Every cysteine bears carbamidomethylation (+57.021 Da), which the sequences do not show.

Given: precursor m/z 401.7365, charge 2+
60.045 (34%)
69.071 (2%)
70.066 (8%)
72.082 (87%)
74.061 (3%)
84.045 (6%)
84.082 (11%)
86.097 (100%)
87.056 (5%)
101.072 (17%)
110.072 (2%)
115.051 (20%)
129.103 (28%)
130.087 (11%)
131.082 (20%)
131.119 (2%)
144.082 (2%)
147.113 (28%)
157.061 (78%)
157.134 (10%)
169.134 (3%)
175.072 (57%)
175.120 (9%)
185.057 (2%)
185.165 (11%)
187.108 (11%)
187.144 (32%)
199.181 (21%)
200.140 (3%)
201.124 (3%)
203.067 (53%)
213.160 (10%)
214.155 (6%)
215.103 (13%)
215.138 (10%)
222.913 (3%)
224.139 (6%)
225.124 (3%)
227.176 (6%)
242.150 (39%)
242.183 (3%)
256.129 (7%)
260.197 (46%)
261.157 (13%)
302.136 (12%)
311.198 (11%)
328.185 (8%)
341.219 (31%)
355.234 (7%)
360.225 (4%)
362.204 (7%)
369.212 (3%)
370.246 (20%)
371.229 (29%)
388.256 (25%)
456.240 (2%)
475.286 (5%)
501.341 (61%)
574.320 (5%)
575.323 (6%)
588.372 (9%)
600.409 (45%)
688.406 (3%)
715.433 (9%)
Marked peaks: y1 +K at 147.11, y2 +L at 260.20, y3 +Q at 388.26, y4 +I at 501.34, y5 +V at 600.41, y6 +D at 715.43, b2 +SD at 203.07, b3 +V at 302.14, y1-H2O at 129.10, y1-NH3 at 130.09, y3-H2O at 370.25, y3-NH3 at 371.23, b2-H2O at 185.06, a1 at 60.05, a2 at 175.07, internal VI-CO at 185.17, internal DV-CO at 187.11, internal VI at 213.16, internal IQ-CO at 214.16, internal DV at 215.10, internal IQ at 242.15, internal DVI at 328.19, internal VIQ at 341.22, internal IQL at 355.23, imm(V) at 72.08, imm(Q-NH3) at 84.05, imm(K-NH3) at 84.08, imm(L/I) at 86.10, imm(Q) at 101.07
Likeliest peptide: SDVIQLK (secure, 99%)
PTMs: none
Calculated monoisotopic mass: 801.4596 Da
Precursor error: -1.5 ppm
Explained intensity: 71%
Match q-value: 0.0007
Protein's organism: Sordaria macrospora
Measured neutral mass: 801.458 Da
Cleavage: one end was not made by the enzyme
Order not shown by the fragments: none

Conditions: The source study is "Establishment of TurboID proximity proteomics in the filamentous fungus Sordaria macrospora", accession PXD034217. Sample origin: Sordaria macrospora. Recorded for this sample: material: mycelium; medium: Sordaria Westergaard's medium with 50 nM biotin and 40 mg/L arginine; time: 4 days growth; treatment: biotin boost 10 µM, 30 min; extract: biotin affinity purification (Strep-Tactin). Enzymatic digestion was performed using trypsin. Analysis was carried out on Q Exactive HF. Fragment m/z values are singly charged equivalents where a charge could be assigned, and as recorded otherwise.